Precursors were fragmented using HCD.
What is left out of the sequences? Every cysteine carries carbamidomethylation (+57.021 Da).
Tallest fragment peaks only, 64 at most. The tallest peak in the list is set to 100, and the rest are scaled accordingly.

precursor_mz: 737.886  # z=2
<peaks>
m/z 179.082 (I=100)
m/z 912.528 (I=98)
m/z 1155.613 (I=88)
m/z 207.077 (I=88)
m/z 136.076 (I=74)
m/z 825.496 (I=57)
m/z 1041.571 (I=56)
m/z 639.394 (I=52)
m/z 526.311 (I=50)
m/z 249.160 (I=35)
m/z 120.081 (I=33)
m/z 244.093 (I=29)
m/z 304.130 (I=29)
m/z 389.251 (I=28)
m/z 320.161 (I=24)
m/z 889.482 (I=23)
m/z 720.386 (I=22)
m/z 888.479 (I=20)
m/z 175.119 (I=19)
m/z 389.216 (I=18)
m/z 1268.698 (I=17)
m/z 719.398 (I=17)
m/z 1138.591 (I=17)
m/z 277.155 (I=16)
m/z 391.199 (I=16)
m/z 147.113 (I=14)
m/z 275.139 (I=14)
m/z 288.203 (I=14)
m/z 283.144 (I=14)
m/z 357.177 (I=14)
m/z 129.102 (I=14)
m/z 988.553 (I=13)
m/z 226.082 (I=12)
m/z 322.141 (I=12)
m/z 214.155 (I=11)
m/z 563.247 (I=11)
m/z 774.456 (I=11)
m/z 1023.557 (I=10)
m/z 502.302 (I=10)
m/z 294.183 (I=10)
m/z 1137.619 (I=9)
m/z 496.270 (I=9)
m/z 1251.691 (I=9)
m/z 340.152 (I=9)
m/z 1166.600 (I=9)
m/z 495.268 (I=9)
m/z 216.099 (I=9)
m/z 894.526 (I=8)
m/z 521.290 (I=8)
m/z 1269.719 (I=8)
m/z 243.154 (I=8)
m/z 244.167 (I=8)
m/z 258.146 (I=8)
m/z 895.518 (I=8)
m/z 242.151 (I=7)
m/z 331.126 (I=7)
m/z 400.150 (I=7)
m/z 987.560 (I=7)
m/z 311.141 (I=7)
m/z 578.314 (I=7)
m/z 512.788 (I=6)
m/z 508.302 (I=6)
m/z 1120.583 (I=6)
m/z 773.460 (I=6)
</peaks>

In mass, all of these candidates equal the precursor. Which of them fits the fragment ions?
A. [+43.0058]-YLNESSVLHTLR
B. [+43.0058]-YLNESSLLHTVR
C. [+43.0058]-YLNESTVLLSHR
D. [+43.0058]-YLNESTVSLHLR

Final answer: A, [+43.0058]-YLNESSVLHTLR.

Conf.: 0.99
Fragment matches: 136.076 imm. Y, 175.119 y(1), 179.082 a(1), 207.077 b(1), 216.099 NE-CO internal, 226.082 NE-H2O internal, 244.093 NE internal, 288.203 y(2), 320.161 b(2), 331.126 NES internal, 357.177 LNE internal, 389.251 y(3), 508.302 y(4)-H2O, 521.290 y(9)++, 526.311 y(4), 563.247 b(4), 578.314 y(10)++, 639.394 y(5), 825.496 y(7), 912.528 y(8), 1023.557 y(9)-H2O, 1041.571 y(9), 1138.591 y(10)-NH3, 1155.613 y(10), 1268.698 y(11)